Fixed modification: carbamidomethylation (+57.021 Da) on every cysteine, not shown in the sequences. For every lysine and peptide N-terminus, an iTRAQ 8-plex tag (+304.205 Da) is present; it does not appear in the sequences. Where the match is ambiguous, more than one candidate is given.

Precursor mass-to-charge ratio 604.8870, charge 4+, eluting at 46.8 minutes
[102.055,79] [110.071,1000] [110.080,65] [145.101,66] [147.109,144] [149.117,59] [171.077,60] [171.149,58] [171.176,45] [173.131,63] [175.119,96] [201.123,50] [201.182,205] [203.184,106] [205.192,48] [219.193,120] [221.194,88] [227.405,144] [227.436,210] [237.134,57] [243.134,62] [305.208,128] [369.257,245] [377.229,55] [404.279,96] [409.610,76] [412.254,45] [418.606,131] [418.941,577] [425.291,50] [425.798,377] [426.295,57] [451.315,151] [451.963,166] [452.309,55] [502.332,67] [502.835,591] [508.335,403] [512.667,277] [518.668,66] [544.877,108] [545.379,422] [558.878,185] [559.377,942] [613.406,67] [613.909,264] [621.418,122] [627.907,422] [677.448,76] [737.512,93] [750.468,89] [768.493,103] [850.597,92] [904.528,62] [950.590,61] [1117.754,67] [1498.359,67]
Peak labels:
| m/z | ion |
|---|---|
| 102.055 | immonium E |
| 110.071 | immonium H |
| 201.123 | int(LS) |
| 237.134 | int(HV) |
| 243.134 | int(LE) |
| 305.208 | tag ion |
| 369.257 | b1++ |
| 418.941 | b6+++ |
| 425.798 | b2++ |
| 451.315 | y1 |
| 451.963 | b7+++ |
| 502.835 | b4++ |
| 508.335 | y2 |
| 518.668 | b9+++ |
| 559.377 | b5++ |
| 621.418 | y3 |
| 627.907 | b6++ |
| 677.448 | b7++ |
| 737.512 | b1 |
| 750.468 | y4 |
| 768.493 | b9-H2O++ |
| 850.597 | b2 |
| 950.590 | y6 |
| 1117.754 | b5 |
Assignment: KIPGIHVLSLEIGK (confidence 0.99)
PTMs: only the fixed ones
Chemical formula: C91[13C]21H194N27[15N]3O27
Monoisotopic mass: 2415.5345 Da
Intensity explained: 62%
Source protein: Palmitoyl-protein thioesterase 1 (PPT1, A0A8C2N865)
Precursor neutral mass: 2415.519 Da
Order taken from the database: P3-G4

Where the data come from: The sample comes from Capra hircus. Experimental condition: strain: Anhui white goat; material: ovary; itraq mix: prepubertal and pubertal ovaries. Digested with trypsin. The mass spectrometer used for acquisition was Q Exactive HF.